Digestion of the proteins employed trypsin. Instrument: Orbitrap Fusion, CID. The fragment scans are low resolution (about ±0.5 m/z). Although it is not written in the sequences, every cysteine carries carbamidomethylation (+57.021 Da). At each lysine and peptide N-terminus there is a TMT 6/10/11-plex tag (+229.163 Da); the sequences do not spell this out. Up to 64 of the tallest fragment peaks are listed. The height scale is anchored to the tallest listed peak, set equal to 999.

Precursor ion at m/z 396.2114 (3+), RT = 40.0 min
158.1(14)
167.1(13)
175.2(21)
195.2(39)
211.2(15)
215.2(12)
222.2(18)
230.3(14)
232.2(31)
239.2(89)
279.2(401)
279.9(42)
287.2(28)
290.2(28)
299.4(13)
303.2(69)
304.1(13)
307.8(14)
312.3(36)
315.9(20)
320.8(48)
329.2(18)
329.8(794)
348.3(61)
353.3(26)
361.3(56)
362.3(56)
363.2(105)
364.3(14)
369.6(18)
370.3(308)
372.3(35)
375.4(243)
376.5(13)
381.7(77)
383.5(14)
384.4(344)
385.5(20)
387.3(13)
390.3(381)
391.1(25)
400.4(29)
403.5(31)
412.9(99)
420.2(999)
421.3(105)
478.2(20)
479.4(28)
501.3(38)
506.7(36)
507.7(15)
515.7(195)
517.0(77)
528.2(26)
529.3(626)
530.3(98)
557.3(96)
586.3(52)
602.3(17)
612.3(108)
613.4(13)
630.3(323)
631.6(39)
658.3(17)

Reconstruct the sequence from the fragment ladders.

The precursor has m/z 396.2114 and charge 3+, which gives a neutral mass of 1185.612 Da.

y ions, from the C-terminus, starting at water plus a proton (19.018):
y1 175.2: +156.2 = R
y2 232.2: +57.0 = G
y3 363.2: +131.0 = M
y4 420.2: +57.0 = G
y5 557.3: +137.1 = H
Last y -> MH+ (whole peptide): 629.3 = a gap, not read here

Stepping through the b ions from the N-terminus, beginning from a proton (1.007):
b1 287.2: +286.2 = G with the terminal +229.16
b2 400.4: +113.2 = L/I
b3 529.3: +128.9 = E
b4 630.3: +101.0 = T

The peptide matched here is GIETHGMGR; its mass is calculated as 1185.613 Da. The masses do not tell L from I, so that choice is not read from the ladders.

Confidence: 99%
Ion assignments: [(175.2, "y1"), (232.2, "y2"), (279.2, "y5^2"), (287.2, "b1"), (329.8, "y6^2"), (363.2, "y3"), (364.3, "y3 iso1"), (372.3, "a2"), (375.4, "b5-H2O^2"), (384.4, "b5^2"), (390.3, "parent-H2O^3"), (400.4, "b2"), (412.9, "b6^2"), (420.2, "y4"), (421.3, "y4 iso1"), (501.3, "a3"), (506.7, "b8^2"), (529.3, "b3"), (530.3, "b3 iso1"), (557.3, "y5"), (612.3, "b4-H2O"), (613.4, "b4-H2O iso1"), (630.3, "b4")]